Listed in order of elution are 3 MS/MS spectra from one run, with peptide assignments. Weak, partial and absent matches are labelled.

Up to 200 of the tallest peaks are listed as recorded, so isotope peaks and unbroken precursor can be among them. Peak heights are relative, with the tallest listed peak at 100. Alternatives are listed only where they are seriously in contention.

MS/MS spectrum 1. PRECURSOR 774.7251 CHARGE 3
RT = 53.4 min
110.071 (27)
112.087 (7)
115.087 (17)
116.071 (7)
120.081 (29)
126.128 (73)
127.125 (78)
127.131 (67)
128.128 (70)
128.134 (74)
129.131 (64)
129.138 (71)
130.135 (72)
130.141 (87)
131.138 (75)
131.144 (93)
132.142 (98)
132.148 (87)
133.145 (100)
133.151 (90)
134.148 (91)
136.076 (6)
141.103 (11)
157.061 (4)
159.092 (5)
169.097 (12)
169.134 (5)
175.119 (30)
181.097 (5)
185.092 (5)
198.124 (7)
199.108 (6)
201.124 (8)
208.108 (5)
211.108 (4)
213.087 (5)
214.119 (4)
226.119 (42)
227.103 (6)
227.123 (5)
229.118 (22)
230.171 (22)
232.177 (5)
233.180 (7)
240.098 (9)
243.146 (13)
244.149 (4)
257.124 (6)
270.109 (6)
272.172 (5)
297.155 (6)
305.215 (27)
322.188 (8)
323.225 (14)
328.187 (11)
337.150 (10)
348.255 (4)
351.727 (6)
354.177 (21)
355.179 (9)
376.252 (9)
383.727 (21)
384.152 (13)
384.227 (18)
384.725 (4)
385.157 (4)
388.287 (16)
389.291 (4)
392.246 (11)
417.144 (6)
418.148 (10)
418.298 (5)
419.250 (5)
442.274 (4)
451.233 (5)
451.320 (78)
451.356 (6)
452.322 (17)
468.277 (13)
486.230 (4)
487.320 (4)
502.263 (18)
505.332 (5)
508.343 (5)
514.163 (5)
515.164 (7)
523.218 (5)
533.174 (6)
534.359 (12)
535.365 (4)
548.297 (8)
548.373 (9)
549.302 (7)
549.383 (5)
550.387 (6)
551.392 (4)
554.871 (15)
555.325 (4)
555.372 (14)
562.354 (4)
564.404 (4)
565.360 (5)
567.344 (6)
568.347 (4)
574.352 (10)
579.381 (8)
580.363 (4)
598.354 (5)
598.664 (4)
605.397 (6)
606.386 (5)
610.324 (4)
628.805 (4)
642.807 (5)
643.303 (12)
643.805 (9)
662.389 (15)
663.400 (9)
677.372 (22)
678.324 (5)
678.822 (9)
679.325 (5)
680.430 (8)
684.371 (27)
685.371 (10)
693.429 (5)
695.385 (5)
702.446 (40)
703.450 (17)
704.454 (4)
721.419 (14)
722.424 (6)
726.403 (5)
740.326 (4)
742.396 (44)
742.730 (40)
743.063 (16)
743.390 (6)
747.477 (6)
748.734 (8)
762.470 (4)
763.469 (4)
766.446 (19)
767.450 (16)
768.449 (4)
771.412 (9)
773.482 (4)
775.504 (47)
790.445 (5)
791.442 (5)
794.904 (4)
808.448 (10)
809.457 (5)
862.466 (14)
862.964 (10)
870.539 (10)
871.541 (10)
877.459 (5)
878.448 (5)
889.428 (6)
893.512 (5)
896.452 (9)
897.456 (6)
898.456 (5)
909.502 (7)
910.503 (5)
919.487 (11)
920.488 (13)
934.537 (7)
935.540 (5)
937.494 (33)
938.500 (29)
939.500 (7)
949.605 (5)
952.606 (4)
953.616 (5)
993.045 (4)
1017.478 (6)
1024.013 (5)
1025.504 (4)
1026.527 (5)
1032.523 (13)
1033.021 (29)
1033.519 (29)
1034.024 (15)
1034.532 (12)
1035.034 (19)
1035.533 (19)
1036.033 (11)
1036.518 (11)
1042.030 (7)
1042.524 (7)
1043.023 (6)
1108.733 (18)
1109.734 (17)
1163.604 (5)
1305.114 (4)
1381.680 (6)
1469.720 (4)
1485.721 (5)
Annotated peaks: reporter ion (133.15) | reporter ion (132.14) | reporter ion (131.14) | reporter ion (134.15) | reporter ion (133.15) | reporter ion (132.15) | reporter ion (130.14) | y1 (451.32) | reporter ion (127.13) | reporter ion (131.14) | reporter ion (128.13) | reporter ion (126.13) | reporter ion (130.14) | reporter ion (129.14) | reporter ion (128.13) | reporter ion (127.13) | reporter ion (129.13) | y4-CH4SO (702.45) | b6-H3PO4 (937.49) | b6-H3PO4 iso1 (938.50) | F immonium (120.08) | whole tag (305.22) | y4++ (383.73) | int(PQQ) (354.18) | y4 (766.45) | y4++ iso1 (384.23) | y4-CH4SO iso1 (703.45) | y1 iso1 (452.32) | y4 iso1 (767.45) | b4-H3PO4 (721.42) | y2-CH4SO (534.36) | b1 (392.25) | y6-CH4SO iso1 (871.54) | b3-H3PO4 (574.35) | b5-H3PO4 (808.45) | y6-CH4SO (870.54) | int(PQQ) iso1 (355.18) | y6 (934.54) | b6-H3PO4 iso2 (939.50) | y4-CH4SO++ (351.73) | int(QPA) (297.16) | y3-CH4SO (605.40) | b4-H3PO4 iso1 (722.42) | y2 (598.35) | b2 (505.33) | y6 iso1 (935.54) | b5-H3PO4 iso1 (809.46) | y5++ (419.25) | int(PQQP) (451.23) | y4++ iso2 (384.73) | y4-CH4SO iso2 (704.45) | y5-CH4SO (773.48) | y4 iso2 (768.45) | y2-CH4SO iso1 (535.37) | b2-H2O (487.32)
Suggested sequence: [TMTpro]-SLS[Phospho]FSEPQQPAPAM[Oxidation]K[TMTpro] - 0.80 or [TMTpro]-SLSFS[Phospho]EPQQPAPAM[Oxidation]K[TMTpro] - 0.20
The peaks do not settle the modification site.

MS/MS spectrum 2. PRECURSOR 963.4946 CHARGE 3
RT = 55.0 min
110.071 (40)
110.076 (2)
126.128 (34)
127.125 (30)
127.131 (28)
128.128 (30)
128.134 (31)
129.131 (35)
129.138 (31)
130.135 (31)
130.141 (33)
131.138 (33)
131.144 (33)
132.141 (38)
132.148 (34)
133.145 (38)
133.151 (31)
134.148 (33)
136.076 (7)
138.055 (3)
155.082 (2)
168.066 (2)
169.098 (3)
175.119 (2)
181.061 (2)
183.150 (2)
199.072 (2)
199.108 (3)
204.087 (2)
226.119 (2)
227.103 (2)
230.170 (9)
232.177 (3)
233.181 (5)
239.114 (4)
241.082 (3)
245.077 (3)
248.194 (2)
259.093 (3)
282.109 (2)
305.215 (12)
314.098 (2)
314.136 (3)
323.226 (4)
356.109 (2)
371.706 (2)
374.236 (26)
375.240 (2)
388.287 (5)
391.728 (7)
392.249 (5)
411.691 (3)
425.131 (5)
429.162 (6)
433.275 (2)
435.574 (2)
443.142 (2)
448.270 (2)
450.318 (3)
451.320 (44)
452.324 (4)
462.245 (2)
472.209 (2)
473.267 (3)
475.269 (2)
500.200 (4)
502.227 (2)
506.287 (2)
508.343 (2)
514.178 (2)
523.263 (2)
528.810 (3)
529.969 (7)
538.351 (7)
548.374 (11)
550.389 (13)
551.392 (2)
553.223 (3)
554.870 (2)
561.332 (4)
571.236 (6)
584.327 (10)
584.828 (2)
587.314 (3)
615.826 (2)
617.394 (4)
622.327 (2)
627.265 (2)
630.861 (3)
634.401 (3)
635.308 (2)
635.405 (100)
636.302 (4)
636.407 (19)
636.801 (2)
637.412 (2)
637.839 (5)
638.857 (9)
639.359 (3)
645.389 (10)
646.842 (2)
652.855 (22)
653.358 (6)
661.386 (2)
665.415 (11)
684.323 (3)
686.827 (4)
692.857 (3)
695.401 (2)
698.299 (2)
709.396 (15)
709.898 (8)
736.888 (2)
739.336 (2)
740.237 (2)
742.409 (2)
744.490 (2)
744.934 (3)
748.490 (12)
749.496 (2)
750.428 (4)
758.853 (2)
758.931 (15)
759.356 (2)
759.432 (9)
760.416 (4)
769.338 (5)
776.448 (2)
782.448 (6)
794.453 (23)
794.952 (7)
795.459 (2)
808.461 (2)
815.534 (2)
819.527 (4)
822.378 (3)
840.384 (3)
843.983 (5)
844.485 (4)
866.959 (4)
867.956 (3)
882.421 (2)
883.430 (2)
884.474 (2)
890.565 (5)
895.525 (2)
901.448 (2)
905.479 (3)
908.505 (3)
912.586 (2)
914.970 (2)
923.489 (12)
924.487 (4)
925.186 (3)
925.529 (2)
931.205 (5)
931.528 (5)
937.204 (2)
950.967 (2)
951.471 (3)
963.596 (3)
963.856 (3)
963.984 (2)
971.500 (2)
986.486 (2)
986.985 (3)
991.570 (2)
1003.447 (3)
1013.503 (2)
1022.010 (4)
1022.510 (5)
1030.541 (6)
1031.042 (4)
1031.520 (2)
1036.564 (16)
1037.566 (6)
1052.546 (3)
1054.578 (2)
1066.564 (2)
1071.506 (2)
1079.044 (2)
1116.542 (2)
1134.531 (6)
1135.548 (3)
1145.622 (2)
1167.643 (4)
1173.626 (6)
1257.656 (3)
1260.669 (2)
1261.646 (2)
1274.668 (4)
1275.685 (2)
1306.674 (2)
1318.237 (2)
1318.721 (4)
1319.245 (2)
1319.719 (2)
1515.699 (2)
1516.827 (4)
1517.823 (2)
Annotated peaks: y3 (635.41) | y1 (451.32) | H immonium (110.07) | reporter ion (133.15) | reporter ion (132.14) | reporter ion (129.13) | reporter ion (132.15) | reporter ion (126.13) | reporter ion (131.14) | reporter ion (134.15) | reporter ion (130.14) | reporter ion (131.14) | reporter ion (129.14) | reporter ion (130.14) | reporter ion (128.13) | reporter ion (133.15) | reporter ion (128.13) | reporter ion (127.13) | reporter ion (127.13) | y3 iso1 (636.41) | b7-H3PO4 (1036.56) | y4 (748.49) | b6-H3PO4 (923.49) | whole tag (305.22) | Y immonium (136.08) | y2 (538.35) | int(PSED) (429.16) | int(PSEDAA) (571.24) | b7 (1134.53) | b8-H3PO4 (1173.63) | b7-H3PO4 iso1 (1037.57) | b17-H3PO4++ iso1 (1022.51) | b1 (392.25) | b9-H3PO4++ (637.84) | y6 (890.57) | b5-H3PO4 (760.42) | int(HT) (239.11) | y12 (1516.83) | y3-H2O (617.39) | y5 (819.53) | y10 (1318.72) | y1 iso1 (452.32) | int(PSEDA) (500.20) | b9++ (686.83) | b6-H3PO4 iso1 (924.49) | b8++ (636.30) | b17-H3PO4++ (1022.01) | b9-H3PO4 (1274.67) | int(ED) (245.08) | b16-H3PO4++ iso1 (986.99) | b5-H2O (840.38) | b6-H2O (1003.45) | b8-H3PO4++ (587.31) | int(TP) (199.11) | int(PSE) (314.14) | b15-H3PO4++ iso1 (951.47) | int(PTPSED) (627.27) | b8++ iso1 (636.80) | y4 iso1 (749.50) | y17++ (1066.56) | y10 iso1 (1319.72) | y12 iso1 (1517.82) | b16-H3PO4++ (986.49) | b4-H2O (739.34) | b7-H2O (1116.54) | y3 iso2 (637.41) | b11-H3PO4++ (736.89) | b15-H3PO4++ (950.97)
Suggested sequence: [TMTpro]-SPS[Phospho]TTYLHTPTPSEDAAIPSK[TMTpro] - 0.40 or [TMTpro]-S[Phospho]PSTTYLHTPTPSEDAAIPSK[TMTpro] - 0.40 or [TMTpro]-SPST[Phospho]TYLHTPTPSEDAAIPSK[TMTpro] - 0.15 or [TMTpro]-SPSTT[Phospho]YLHTPTPSEDAAIPSK[TMTpro] - 0.05
The peaks do not settle the modification site.

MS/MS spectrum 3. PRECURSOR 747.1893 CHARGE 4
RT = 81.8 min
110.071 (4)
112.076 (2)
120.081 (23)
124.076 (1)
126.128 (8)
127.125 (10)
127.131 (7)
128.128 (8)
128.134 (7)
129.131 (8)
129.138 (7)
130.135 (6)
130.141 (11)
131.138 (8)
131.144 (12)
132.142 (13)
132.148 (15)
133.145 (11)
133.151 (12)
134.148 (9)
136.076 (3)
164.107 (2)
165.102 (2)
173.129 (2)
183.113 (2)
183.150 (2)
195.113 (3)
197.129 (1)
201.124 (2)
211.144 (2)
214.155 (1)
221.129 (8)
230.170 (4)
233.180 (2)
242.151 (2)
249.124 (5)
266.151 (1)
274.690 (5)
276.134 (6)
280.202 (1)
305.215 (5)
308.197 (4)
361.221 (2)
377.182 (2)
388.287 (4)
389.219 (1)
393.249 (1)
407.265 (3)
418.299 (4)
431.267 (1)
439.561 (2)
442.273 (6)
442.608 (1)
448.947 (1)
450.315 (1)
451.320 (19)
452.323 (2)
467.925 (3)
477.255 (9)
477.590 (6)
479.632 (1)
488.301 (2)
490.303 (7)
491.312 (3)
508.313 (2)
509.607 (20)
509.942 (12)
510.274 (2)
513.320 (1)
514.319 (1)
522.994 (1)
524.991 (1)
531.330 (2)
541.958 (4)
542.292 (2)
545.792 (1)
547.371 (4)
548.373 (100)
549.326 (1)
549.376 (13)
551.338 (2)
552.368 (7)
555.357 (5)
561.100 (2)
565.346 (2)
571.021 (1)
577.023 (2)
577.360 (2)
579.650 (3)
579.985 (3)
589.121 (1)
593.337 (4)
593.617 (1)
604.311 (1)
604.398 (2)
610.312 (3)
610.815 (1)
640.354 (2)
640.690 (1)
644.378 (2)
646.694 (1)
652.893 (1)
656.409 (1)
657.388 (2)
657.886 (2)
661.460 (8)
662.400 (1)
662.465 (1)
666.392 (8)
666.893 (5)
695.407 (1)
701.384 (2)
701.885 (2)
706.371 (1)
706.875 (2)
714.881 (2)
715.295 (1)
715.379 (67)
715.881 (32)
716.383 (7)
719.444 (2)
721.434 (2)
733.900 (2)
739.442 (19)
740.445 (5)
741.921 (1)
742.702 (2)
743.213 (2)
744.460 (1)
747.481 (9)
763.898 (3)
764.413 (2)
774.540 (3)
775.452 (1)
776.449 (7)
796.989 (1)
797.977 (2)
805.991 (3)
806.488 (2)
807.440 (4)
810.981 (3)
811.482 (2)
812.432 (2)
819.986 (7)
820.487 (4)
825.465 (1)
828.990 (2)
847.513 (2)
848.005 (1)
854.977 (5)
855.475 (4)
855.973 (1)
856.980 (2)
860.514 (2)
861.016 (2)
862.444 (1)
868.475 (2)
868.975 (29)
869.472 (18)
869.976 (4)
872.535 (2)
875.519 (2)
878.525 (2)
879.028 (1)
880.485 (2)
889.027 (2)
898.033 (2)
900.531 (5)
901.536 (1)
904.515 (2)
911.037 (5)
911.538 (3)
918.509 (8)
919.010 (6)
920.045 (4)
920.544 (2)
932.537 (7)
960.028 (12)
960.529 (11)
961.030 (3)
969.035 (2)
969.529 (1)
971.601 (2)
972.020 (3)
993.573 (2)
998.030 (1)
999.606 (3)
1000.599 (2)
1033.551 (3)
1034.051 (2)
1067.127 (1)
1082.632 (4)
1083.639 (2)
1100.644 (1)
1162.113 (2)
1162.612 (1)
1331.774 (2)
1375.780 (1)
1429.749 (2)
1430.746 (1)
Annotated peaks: y2 (548.37) | b9++ (715.38) | b9++ iso1 (715.88) | b12++ (868.98) | F immonium (120.08) | b10+++ (509.61) | y1 (451.32) | b4-H3PO4 (739.44) | b12++ iso1 (869.47) | reporter ion (132.15) | y2 iso1 (549.38) | reporter ion (132.14) | reporter ion (131.14) | b14-H2O++ (960.03) | reporter ion (133.15) | b10+++ iso1 (509.94) | reporter ion (133.15) | b14-H2O++ iso1 (960.53) | reporter ion (130.14) | reporter ion (127.13) | reporter ion (134.15) | b9+++ (477.26) | reporter ion (126.13) | b9-H3PO4++ (666.39) | int(TF-CO) (221.13) | b13++ (918.51) | reporter ion (131.14) | reporter ion (129.13) | reporter ion (128.13) | y3 (661.46) | reporter ion (127.13) | b9++ iso2 (716.38) | b12-H3PO4++ (819.99) | reporter ion (129.14) | reporter ion (128.13) | int(FQ) (276.13) | b1 (442.27) | b13++ iso1 (919.01) | reporter ion (130.14) | b9+++ iso1 (477.59) | y2++ (274.69) | whole tag (305.22) | b9-H3PO4++ iso1 (666.89) | b4-H3PO4 iso1 (740.45) | b2 (555.36) | int(TF) (249.12) | b11+++ (541.96) | H immonium (110.07) | int(PLP) (308.20) | b12-H3PO4++ iso1 (820.49) | int(PREPL) (593.34) | b12++ iso2 (869.98) | b14-H3PO4++ (920.05) | b7++ (610.31) | int(PPIV) (407.27) | b14-H2O++ iso2 (961.03) | b12+++ (579.65) | b12+++ iso1 (579.99) | int(PP) (195.11) | y4 (774.54) | b14-H3PO4++ iso1 (920.54) | b11+++ iso1 (542.29) | int(PPIVT) (508.31) | int(TFQ) (377.18) | b14++ (969.04) | y1 iso1 (452.32) | int(VT-H2O) (183.11) | b9 (1429.75) | int(VT-CO) (173.13) | b11++ (812.43) | b8+++ (439.56) | int(VT) (201.12) | int(PL-CO) (183.15) | b15-H3PO4++ (993.57) | b10+++ iso2 (510.27) | int(QL) (242.15) | int(PL) (211.14) | b9-H3PO4 (1331.77) | b7++ iso1 (610.82) | b6++ (545.79) | int(QL-CO) (214.16) | b3 (656.41) | int(FQL) (389.22) | b9-H2O++ (706.37) | b14++ iso1 (969.53) | b9 iso1 (1430.75) | y3 iso1 (662.47)
Suggested sequence: [TMTpro]-HITT[Phospho]PREPLPPIVTFQLIPK[TMTpro] - 0.75 or [TMTpro]-HIT[Phospho]TPREPLPPIVTFQLIPK[TMTpro] - 0.15
The peaks do not settle the modification site.
Probably mixed in: [TMTpro]-SVLGDVGITEVFSDRADLSGITK[TMTpro] (4+), giving b2 (491.31) | y2 (552.37) | b3 (604.40) | b5 (776.45) | b6 (875.52) | b7 (932.54)

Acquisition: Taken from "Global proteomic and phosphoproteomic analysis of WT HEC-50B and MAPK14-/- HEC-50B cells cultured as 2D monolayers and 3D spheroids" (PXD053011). This sample is of Homo sapiens origin. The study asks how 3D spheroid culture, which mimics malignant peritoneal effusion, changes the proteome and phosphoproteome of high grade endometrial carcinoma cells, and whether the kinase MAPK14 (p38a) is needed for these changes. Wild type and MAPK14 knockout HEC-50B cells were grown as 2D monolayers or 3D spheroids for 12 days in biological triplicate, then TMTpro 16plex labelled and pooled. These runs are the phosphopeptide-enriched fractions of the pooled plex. Recorded for this sample: strain: HEC-50B; material: cells; time: 12 days culture; extract: phosphopeptides (Fe-NTA enrichment); mixed conditions: wild type and MAPK14 knockout, 2D monolayer and 3D spheroid; fraction: 4. The protease here was trypsin. The instrument in this experiment was Orbitrap Exploris 480; ions were fragmented by HCD.